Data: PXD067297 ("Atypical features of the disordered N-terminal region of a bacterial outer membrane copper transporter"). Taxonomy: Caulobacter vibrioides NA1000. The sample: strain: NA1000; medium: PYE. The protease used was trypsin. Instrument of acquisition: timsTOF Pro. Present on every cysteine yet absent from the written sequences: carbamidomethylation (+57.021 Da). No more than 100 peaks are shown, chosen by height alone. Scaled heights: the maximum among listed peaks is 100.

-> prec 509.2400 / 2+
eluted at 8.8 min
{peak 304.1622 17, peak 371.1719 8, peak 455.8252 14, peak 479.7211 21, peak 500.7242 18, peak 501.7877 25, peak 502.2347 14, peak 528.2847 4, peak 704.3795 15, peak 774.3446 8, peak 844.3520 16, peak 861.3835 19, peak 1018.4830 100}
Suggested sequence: RSGSYYER
Confidence in the match: fairly confident
Mods: none
Theoretical neutral mass: 1016.4676 Da
Bond coverage: 3 of 7
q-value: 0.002
From protein: Uncharacterized protein (CCNA_03119, A0A0H3CBG2)
Taxon: Caulobacter vibrioides
Precursor neutral mass: 1016.465 Da
Order taken from the database: G3-Y6, E7-R8
Fragment matches: y2 at 304.1622, b4-NH3 at 371.1719, parent-NH3++ at 500.7242, y6 at 774.3446, y7-NH3 at 844.3520, y7 at 861.3835